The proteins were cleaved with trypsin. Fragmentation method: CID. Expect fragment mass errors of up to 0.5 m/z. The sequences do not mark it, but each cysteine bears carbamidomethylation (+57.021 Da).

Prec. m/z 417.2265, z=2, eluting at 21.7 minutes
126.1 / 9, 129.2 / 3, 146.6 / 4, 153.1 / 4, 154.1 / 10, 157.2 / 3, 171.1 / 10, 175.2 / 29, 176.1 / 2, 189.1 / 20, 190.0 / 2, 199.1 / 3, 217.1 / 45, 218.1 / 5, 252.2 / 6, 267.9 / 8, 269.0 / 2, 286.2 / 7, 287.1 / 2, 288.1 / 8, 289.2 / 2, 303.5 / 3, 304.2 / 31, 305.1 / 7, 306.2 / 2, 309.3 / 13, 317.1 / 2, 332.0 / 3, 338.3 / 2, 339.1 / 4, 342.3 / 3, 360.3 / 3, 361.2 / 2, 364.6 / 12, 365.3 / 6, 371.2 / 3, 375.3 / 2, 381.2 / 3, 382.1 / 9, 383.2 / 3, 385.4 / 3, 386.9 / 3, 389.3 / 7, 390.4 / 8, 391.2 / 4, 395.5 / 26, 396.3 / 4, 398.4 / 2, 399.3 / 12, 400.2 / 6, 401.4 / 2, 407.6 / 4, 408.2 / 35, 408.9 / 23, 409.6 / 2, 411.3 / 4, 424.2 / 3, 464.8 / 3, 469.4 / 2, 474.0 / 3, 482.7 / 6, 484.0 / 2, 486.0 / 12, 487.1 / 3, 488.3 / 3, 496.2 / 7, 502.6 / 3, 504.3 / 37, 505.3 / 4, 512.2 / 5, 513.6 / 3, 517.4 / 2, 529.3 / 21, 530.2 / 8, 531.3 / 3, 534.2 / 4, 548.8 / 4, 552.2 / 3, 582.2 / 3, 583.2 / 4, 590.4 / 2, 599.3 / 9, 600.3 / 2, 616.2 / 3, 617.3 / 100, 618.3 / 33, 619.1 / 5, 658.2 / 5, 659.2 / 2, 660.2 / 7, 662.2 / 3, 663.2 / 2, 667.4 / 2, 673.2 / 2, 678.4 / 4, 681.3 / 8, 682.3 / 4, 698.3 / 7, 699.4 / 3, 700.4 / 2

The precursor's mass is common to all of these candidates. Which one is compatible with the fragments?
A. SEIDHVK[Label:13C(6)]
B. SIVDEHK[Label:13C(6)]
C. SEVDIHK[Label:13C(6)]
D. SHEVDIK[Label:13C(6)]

A, peptide SEIDHVK[Label:13C(6)].

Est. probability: 98%
Peak assignments: {"y(1)": 153.1, "a(2)": 189.1, "b(2)-H2O": 199.1, "b(2)": 217.1, "y(2)": 252.2, "y(5)^2": 309.3, "y(3)": 389.3, "p-H2O^2": 408.2, "y(4)": 504.3, "y(4) iso1": 505.3, "b(5)": 582.2, "y(5)-H2O": 599.3, "y(5)": 617.3, "y(5) iso1": 618.3, "b(6)": 681.3, "b(6) iso1": 682.3}